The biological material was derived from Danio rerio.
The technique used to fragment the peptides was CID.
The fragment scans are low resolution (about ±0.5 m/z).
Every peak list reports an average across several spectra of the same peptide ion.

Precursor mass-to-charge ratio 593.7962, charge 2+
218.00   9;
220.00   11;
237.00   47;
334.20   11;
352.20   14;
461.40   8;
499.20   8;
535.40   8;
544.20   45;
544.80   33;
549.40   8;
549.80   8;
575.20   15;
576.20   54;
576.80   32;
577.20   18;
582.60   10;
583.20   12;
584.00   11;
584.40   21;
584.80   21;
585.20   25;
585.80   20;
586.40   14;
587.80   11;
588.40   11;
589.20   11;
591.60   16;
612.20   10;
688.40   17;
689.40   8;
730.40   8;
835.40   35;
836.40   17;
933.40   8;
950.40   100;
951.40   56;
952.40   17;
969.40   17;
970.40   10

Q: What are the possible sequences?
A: VHDFLNNEAK 0.99

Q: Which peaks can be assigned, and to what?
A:
ion	m/z
y2	218.00
y5	575.20
y6	688.40
y7	835.40
y8	950.40
y9++	544.20
b2	237.00
b3	352.20
b4	499.20
b5	612.20
b8	969.40
y8-NH3	933.40
y9-H2O++	535.40
b3-H2O	334.20
p-H2O++	584.80
y6 M+1	689.40
y7 M+1	836.40
y8 M+1	951.40
b8 M+1	970.40